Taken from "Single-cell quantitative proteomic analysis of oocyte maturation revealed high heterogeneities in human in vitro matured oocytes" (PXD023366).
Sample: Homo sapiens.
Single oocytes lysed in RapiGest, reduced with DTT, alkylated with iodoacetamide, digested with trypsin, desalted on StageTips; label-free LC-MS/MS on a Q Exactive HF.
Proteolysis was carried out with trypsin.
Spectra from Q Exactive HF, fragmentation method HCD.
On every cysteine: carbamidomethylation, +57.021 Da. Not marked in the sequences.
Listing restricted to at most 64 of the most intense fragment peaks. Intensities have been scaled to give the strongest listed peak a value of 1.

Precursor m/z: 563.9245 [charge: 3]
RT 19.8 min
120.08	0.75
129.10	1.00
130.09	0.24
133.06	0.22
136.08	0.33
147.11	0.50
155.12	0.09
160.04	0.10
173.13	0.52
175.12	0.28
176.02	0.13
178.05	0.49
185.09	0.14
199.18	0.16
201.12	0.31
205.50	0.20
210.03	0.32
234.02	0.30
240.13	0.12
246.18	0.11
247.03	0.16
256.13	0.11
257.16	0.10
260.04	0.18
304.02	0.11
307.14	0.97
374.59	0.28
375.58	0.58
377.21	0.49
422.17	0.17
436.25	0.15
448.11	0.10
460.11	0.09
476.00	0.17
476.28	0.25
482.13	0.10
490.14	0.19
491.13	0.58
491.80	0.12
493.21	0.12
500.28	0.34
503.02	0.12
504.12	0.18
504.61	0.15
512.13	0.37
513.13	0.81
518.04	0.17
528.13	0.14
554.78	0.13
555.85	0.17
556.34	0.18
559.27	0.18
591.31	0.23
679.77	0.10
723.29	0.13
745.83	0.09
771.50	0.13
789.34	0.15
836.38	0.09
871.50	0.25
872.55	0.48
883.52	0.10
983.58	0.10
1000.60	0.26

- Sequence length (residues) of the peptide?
  14 residues in total.

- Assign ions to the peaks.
  y1 147.11
y2 307.14
y3 422.17
y4 493.21
y6 723.29
y7 836.38
b2 201.12
y1-H2O 129.10
y1-NH3 130.09
y11-H2O(2+) 679.77
a2 173.13

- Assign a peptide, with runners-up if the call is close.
  LSLENCHLTEAN(+0.98)CK (high)

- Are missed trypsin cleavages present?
  The peptide contains none.

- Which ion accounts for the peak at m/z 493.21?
  m/z 493.21 = y4; the last 4 residues (ANCK), charge 1+.

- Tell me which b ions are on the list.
  b2.